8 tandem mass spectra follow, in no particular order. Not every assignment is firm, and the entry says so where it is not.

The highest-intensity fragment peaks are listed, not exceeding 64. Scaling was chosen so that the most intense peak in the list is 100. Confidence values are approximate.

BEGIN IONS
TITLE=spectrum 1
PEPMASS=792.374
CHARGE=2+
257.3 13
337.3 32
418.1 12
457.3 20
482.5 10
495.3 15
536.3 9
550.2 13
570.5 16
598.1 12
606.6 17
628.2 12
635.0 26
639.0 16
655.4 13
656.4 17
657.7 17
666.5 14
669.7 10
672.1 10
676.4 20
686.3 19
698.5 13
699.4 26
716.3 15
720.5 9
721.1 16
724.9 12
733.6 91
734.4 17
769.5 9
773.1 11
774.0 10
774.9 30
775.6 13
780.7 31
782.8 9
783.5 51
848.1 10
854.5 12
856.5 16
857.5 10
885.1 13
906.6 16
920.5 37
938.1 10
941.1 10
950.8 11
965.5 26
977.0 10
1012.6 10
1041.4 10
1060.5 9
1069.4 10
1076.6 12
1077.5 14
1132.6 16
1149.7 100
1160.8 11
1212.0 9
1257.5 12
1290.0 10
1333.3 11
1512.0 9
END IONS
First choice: GPS(ph)ITQQVSTSGSVR
Estimated probability: 40%
Alternative assignments: GPSIT(ph)QQVSTSGSVR 15%; other 45%
The site of the modification is ambiguous.
Labelled peaks for the first candidate: 1149.7 -> y11; 783.5 -> precursor-H2O^2; 920.5 -> y9; 337.3 -> b4-H3PO4; 676.4 -> y7-NH3; 606.6 -> y6; 1132.6 -> y11-NH3; 257.3 -> y2-NH3; 536.3 -> b5

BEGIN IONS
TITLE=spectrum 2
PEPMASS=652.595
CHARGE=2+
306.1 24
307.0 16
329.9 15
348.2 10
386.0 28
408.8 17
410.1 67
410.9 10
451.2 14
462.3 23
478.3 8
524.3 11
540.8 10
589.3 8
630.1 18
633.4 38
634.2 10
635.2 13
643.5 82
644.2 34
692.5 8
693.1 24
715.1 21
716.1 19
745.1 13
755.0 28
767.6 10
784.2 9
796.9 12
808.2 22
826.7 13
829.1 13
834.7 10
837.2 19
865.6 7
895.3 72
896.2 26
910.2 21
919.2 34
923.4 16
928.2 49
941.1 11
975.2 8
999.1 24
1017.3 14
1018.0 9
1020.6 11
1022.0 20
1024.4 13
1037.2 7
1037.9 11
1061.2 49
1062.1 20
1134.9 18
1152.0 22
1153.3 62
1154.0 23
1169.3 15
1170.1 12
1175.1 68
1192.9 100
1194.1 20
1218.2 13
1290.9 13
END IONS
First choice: none found

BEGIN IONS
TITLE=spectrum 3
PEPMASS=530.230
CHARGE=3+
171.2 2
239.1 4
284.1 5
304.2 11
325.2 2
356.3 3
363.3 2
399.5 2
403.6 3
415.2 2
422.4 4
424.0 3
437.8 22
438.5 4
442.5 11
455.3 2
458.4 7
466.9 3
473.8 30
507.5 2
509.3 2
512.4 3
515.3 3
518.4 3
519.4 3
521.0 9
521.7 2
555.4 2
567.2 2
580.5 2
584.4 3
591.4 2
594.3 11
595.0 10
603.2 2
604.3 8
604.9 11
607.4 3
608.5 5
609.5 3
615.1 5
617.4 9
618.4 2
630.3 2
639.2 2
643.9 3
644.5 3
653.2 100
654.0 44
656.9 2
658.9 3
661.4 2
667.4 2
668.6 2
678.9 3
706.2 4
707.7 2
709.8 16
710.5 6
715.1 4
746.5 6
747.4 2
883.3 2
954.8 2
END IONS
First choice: HS(ph)GTGEGPAAEPTAAR
Estimated probability: 20%
Alternative assignments: HSGT(ph)GEGPAAEPTAAR 15%; other 65%
The site of the modification is ambiguous.
Labelled peaks for the first candidate: 437.8 -> b9^2; 442.5 -> y9^2; 706.2 -> b7; 658.9 -> b15-H3PO4^2; 515.3 -> y5; 644.5 -> y6

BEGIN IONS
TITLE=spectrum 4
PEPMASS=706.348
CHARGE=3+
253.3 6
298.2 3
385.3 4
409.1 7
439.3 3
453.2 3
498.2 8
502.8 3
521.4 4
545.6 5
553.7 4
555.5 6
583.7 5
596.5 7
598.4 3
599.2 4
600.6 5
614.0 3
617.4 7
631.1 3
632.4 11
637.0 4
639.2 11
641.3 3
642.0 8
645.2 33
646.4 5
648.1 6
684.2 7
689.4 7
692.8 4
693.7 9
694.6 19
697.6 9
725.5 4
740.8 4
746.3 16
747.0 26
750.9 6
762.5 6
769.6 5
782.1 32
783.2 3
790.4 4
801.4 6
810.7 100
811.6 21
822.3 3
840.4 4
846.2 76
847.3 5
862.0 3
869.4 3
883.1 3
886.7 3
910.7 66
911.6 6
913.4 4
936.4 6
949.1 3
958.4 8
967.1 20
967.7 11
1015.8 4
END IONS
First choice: ALIEAGASC(cam)VHFEDQLASAK
Estimated probability: 90%
Labelled peaks: 810.7 -> y15^2; 846.2 -> y16^2; 910.7 -> y17^2; 645.2 -> y18^3; 782.1 -> y14^2; 967.1 -> y18^2; 746.3 -> y13^2; 639.2 -> y18-H2O^3; 693.7 -> b13^2 or y12-H2O^2; 617.4 -> y6; 750.9 -> b14^2; 298.2 -> b3

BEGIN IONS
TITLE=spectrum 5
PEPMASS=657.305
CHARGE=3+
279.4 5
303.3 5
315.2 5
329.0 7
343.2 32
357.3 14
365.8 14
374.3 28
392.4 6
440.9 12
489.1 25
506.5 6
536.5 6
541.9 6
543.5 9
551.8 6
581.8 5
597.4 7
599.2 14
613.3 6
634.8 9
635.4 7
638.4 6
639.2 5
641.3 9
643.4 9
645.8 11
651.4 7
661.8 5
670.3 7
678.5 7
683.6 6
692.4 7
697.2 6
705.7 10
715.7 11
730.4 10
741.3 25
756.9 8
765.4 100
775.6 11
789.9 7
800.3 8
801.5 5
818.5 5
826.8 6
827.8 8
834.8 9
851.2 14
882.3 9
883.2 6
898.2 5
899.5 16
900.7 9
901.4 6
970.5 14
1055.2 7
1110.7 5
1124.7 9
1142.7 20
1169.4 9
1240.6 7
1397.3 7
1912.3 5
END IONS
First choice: SS(ph)SVPFADALNAVAADAQR
Estimated probability: 45%
Alternative assignments: S(ph)SSVPFADALNAVAADAQR 25%; SSS(ph)VPFADALNAVAADAQR 20%
The site of the modification is ambiguous.
Labelled peaks for the first candidate: 765.4 -> y15^2; 343.2 -> b4-H3PO4 or b6^2; 374.3 -> y3; 741.3 -> b15^2; 489.1 -> y4; 365.8 -> y7^2; 599.2 -> y12-NH3^2 or y12-H2O^2; 440.9 -> b4; 730.4 -> y7; 705.7 -> b14^2; 634.8 -> y13-NH3^2 or y13-H2O^2; 834.8 -> b17^2; 643.4 -> y13^2; 1169.4 -> b11; 692.4 -> b15-H3PO4^2; 789.9 -> b16-H2O^2; 1240.6 -> b12; 670.3 -> b13^2; 651.4 -> precursor-H2O^3; 613.3 -> y6-H2O; 536.5 -> b11-H3PO4^2; 303.3 -> y2

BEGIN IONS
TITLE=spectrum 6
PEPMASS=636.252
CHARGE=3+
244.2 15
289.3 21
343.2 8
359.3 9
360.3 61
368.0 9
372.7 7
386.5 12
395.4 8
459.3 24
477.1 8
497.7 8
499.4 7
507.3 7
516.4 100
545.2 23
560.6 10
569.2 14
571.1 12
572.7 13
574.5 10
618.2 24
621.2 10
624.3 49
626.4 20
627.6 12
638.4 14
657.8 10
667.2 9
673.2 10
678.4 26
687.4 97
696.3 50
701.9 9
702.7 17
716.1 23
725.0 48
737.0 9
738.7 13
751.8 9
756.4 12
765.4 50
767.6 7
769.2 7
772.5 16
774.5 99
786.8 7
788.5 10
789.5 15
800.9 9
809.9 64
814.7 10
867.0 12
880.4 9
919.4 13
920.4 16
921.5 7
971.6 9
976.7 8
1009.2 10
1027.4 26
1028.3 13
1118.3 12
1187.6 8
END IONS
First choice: HETS(ph)SM(ox)SDFSWGVANR
Estimated probability: 45%
Alternative assignments: HETSS(ph)M(ox)SDFSWGVANR 25%; HETSSM(ox)S(ph)DFSWGVANR 15%; HET(ph)SSM(ox)SDFSWGVANR 10%
The site of the modification is ambiguous.
Labelled peaks for the first candidate: 516.4 -> y5; 774.5 -> b13^2; 809.9 -> b14^2; 360.3 -> y3; 696.3 -> b11^2; 765.4 -> b13-H2O^2; 725.0 -> b12^2; 459.3 -> y4; 289.3 -> y2; 789.5 -> y7; 867.0 -> b15^2; 1118.3 -> b9; 800.9 -> b14-H2O^2; 343.2 -> y3-NH3; 477.1 -> b8-H2O^2; 395.4 -> y7^2; 507.3 -> a4; 499.4 -> y5-NH3; 769.2 -> b6

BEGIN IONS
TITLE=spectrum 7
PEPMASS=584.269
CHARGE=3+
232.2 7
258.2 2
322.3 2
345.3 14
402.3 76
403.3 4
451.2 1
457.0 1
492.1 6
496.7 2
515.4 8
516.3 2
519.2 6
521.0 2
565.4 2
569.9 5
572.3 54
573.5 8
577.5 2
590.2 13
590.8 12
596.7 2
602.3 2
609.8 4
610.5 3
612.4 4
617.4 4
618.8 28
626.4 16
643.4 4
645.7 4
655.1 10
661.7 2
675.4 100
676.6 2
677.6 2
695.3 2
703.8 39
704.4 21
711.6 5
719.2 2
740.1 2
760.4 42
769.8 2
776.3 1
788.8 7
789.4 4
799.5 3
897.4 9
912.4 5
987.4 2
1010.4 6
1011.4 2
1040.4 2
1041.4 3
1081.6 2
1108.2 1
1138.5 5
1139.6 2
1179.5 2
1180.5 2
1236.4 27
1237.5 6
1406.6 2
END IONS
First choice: FSQVAS(ph)AGS(ph)LAGLGLGR
Estimated probability: 95%
Labelled peaks: 675.4 -> b13^2; 402.3 -> y4; 572.3 -> y6; 760.4 -> b15^2; 703.8 -> b14^2; 618.8 -> b12^2; 1236.4 -> b12; 626.4 -> y7-NH3 or b13-H3PO4^2; 345.3 -> y3; 590.2 -> b11^2; 655.1 -> b14-H3PO4^2; 897.4 -> b9-H3PO4; 573.5 -> y6 13C; 515.4 -> y5; 232.2 -> y2; 788.8 -> b16^2; 1010.4 -> b10-H3PO4; 1237.5 -> b12 13C; 569.9 -> b12-H3PO4^2; 711.6 -> b15-H3PO4^2; 1138.5 -> b12-H3PO4; 403.3 -> y4 13C; 643.4 -> y7; 258.2 -> y5^2; 602.3 -> b6-H3PO4; 740.1 -> b16-H3PO4^2; 1081.6 -> b11-H3PO4; 1179.5 -> b11; 1011.4 -> b10-H3PO4 13C; 1139.6 -> b12-H3PO4 13C; 1406.6 -> b14

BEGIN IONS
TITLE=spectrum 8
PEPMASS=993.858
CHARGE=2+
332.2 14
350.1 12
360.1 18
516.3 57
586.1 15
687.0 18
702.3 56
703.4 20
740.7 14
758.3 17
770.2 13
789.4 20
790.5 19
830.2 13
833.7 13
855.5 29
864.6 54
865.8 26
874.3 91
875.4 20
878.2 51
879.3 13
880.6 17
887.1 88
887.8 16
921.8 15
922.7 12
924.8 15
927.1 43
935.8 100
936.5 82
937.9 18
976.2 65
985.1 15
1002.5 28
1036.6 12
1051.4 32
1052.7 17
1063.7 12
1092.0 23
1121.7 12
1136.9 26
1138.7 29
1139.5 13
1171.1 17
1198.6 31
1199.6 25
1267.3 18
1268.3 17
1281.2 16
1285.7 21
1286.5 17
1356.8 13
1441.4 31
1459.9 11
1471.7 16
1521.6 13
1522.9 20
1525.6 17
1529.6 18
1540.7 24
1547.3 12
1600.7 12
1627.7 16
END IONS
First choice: HETS(ph)S(ph)M(ox)SDFSWGVANR
Estimated probability: 30%
Alternative assignments: HET(ph)SS(ph)M(ox)SDFSWGVANR 30%; HET(ph)S(ph)SM(ox)SDFSWGVANR 25%; other 15%
The site of the modification is ambiguous.
Labelled peaks for the first candidate: 516.3 -> y5; 702.3 -> b5 or y6; 1051.4 -> b8 or y9; 1198.6 -> b9; 1138.7 -> y10; 1199.6 -> b9 13C; 1285.7 -> y11; 789.4 -> y7; 1529.6 -> b13-H3PO4; 360.1 -> y3; 1627.7 -> b13; 1471.7 -> b11; 985.1 -> precursor-H2O^2; 1521.6 -> y13-H3PO4; 350.1 -> b3-H2O; 1121.7 -> y10-NH3; 1600.7 -> b14-H3PO4

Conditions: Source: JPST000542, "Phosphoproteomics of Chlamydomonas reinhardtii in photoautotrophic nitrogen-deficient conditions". The study asks which phosphorylation events depend on the kinase TAR1 in Chlamydomonas reinhardtii under photoautotrophic nitrogen-deficient conditions with air containing 5% CO2. Wild type, the tar1-1 mutant and a third line (C1, probably a complemented line) were sampled at 0, 0.5 and 6 h, with four replicates each, for phosphoproteomics. Phosphopeptide-enriched digests of Chlamydomonas cells analysed by LC-MS/MS on an LTQ Orbitrap. Proteins were cut into peptides with trypsin. The instrument was LTQ Orbitrap. Expect fragment mass errors of up to 0.5 m/z.